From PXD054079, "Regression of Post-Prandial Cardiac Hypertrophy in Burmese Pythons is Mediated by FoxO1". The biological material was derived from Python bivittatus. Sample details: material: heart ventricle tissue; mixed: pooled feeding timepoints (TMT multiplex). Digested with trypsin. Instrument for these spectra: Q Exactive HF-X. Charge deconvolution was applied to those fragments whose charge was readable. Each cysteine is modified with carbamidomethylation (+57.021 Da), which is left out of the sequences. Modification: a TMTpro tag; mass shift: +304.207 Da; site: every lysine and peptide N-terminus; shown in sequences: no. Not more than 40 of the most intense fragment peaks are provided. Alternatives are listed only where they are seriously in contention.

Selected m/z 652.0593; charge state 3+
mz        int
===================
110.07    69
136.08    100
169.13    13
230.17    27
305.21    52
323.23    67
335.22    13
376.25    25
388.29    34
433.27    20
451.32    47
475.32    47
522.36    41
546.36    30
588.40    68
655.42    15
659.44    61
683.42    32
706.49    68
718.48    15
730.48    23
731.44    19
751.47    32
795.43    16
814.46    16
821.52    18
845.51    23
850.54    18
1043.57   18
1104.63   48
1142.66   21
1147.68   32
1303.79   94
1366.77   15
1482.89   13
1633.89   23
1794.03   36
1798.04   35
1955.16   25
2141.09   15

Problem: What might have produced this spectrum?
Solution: AVLYVPADDVRK, 0.99

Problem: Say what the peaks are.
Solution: 451.32 = y1 +K, 706.49 = y3 +VR, 821.52 = y4 +D, 1104.63 = y7 +PAD, 1366.77 = y9 +YV, 376.25 = b1 +A, 475.32 = b2 +V, 588.40 = b3 +L, 751.47 = b4 +Y, 850.54 = b5 +V, 136.08 = immonium Y, 305.21 = whole tag

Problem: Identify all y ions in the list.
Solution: y1, y3, y4, y7 and y9.